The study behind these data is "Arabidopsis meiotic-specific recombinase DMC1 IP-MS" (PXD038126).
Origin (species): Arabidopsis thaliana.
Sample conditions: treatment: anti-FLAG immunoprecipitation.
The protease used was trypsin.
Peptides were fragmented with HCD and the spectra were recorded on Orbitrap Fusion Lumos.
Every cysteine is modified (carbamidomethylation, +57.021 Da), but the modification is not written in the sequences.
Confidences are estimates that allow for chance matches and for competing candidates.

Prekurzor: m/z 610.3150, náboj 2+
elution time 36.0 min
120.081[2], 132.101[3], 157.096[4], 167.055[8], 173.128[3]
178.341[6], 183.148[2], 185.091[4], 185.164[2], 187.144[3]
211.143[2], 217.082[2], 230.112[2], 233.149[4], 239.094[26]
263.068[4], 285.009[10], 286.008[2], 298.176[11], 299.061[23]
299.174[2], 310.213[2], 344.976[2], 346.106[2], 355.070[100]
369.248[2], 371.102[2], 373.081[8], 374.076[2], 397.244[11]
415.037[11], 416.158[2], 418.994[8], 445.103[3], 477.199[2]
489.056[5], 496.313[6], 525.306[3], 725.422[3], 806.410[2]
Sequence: SPIVVTQM(+15.99)DTL
Assignment confidence: 0.99
Chemical formula: C52H90N12O19S; Intensity explained: 17%; Bonds covered: 7 of 10; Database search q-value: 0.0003; Residues whose order the peaks leave open: S1-P2, T6-Q7, M8-D9
Peak assignments:
mz,ion
298.176,b3
397.244,b4
496.313,b5
233.149,y2
157.096,a2
185.091,b2
725.422,b7
132.101,y1
369.248,a4
477.199,y4-18